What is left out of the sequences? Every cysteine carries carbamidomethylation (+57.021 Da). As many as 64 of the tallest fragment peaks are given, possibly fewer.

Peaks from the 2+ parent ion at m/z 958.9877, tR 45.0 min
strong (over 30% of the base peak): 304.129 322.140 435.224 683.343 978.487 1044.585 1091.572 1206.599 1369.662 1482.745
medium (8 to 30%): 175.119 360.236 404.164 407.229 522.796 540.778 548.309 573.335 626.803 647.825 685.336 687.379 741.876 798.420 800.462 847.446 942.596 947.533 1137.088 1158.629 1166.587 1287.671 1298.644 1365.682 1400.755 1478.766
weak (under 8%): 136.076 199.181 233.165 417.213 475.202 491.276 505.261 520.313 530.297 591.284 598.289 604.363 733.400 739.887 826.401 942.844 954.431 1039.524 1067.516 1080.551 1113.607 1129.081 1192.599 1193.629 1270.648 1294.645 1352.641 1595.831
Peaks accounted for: 136.076: Imm-Y, 175.119: y1, 304.129: b3-H2O, 322.140: b3, 360.236: y3, 407.229: a4, 417.213: b4-H2O, 435.224: b4, 491.276: y4, 520.313: a5, 530.297: b5-H2O, 548.309: b5, 604.363: y5, 685.336: y11²⁺, 733.400: y6, 741.876: y12²⁺, 798.420: y13²⁺, 826.401: b7, 847.446: y7, 978.487: y8, 1091.572: y9, 1206.599: y10, 1352.641: y11-NH3, 1369.662: y11, 1482.745: y12, 1595.831: y13
Top candidate: SSFIIYDIMNELMGKR (99%)
Elemental formula: C85H137N21O25S2
Calculated mass: 1915.9536 Da
Precursor mass error: +3.8 ppm
Source protein: Small ribosomal subunit protein mS39 (PTCD3, Q96EY7)
Location: 389-404

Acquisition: The sample was prepared from Homo sapiens. Sample details: strain: HEK293T; material: cells; treatment: control immunoprecipitation. Digest: trypsin. Fragmentation mode: HCD.